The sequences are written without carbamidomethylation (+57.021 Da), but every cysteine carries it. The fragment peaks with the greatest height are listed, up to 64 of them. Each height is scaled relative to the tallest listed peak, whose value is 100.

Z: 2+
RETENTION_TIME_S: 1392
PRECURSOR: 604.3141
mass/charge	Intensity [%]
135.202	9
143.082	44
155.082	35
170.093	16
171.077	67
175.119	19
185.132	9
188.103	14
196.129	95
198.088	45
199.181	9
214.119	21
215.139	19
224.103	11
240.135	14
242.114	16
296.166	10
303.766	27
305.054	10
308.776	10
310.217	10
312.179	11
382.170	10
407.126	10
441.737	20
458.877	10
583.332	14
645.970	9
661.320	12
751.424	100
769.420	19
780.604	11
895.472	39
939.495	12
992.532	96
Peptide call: QSPGSPASLAHR (prob. 0.99)
PTMs: none
Formula: C50H82N18O17
Monoisotopic mass: 1206.6105 Da
Mass error: +2.6 ppm
Backbone bonds with an ion: 6 of 11
Protein: Basement membrane-specific heparan sulfate proteoglycan core protein (HSPG2, F7DMY7)
Organism: Equus caballus
Measured neutral mass: 1206.614 Da
Labelled peaks: 175.119 (y1), 312.179 (y2), 583.332 (y5), 751.424 (y7), 895.472 (y9), 992.532 (y10), 198.088 (b2-H2O), 188.103 (a2), 224.103 (internal SPG-H2O), 242.114 (internal SPG)

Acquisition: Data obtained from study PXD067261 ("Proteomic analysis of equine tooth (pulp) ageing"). Sample: Equus caballus. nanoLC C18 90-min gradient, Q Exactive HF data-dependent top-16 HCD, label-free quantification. Experimental condition: material: dental pulp of cheek tooth; extract: guanidine hydrochloride extract. Cleavage enzyme: trypsin. Acquired on Q Exactive HF.